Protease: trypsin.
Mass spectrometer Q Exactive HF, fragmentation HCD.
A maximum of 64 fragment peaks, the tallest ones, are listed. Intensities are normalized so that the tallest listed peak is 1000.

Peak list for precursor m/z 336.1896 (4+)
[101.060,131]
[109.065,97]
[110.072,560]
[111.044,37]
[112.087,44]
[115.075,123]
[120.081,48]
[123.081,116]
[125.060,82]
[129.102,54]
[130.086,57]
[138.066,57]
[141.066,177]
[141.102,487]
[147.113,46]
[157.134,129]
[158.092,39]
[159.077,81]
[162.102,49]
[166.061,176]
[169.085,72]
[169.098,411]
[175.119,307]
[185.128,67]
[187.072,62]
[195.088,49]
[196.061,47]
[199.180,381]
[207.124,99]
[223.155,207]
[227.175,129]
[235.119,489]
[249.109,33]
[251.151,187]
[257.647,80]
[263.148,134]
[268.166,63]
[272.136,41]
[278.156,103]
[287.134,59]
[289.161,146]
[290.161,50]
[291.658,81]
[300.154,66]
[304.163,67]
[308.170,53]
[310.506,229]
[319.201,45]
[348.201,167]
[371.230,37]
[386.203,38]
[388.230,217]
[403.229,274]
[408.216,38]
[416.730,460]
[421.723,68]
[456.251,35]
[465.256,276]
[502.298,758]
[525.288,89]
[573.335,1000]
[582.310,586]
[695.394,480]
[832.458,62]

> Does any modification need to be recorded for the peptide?
Nope.

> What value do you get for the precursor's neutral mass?
1340.729 Da, from (m/z − 1.00728) × 4.

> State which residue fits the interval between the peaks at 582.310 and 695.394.
The residue mass of leucine or isoleucine (L/I) is 113.084, which matches the gap of 113.084.

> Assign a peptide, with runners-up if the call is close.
{"LLADPHLGHVNR": "99%"}

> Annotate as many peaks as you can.
110.072 is Imm-H; 112.087 is Imm-R-17; 157.134 is internal-LA-28; 158.092 is y1-17; 159.077 is internal-AD-28; 175.119 is y1; 185.128 is internal-LA; 187.072 is internal-AD; 195.088 is internal-GH; 199.180 is a2; 207.124 is internal-PH-28; 223.155 is internal-HL-28; 227.175 is b2; 235.119 is internal-PH; 251.151 is internal-HL; 263.148 is y4^2; 272.136 is y2-17; 278.156 is y7^3; 289.161 is y2; 291.658 is y5^2; 300.154 is internal-LAD; 308.170 is internal-HLG; 310.506 is y8^3; 348.201 is y6^2; 388.230 is y3; 408.216 is y7-17^2; 416.730 is y7^2; 465.256 is y8^2; 525.288 is y4; 582.310 is y5; 695.394 is y6; 832.458 is y7

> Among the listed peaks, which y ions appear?
y1, y2, y3, y4, y5, y6, y7 and y8.

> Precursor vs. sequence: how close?
The computed m/z is 336.1901; the error is therefore -1.5 ppm.